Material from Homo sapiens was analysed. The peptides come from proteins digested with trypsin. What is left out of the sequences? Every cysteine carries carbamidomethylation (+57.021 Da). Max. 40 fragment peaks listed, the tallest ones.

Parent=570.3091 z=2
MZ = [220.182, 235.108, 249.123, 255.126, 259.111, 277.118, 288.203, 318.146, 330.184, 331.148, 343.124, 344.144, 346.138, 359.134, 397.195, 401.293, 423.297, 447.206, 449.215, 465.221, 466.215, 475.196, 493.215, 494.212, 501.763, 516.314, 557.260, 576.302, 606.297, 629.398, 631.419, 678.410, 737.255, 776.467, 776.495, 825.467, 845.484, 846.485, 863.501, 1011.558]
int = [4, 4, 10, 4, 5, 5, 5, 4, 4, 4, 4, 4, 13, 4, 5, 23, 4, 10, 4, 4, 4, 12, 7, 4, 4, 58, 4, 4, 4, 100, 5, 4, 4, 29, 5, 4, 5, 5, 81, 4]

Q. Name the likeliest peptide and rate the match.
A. EFSFLDILR [secure]

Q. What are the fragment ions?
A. y2 +LR at 288.20 | y4 +DI at 516.31 | y5 +L at 629.40 | y6 +F at 776.47 | y7 +S at 863.50 | b2 +EF at 277.12 | y7-18 at 845.48 | b2-18 at 259.11 | b3-18 at 346.14 | b5-18 at 606.30 | a2 at 249.12 | int. FS at 235.11 | y7-18 iso1 at 846.49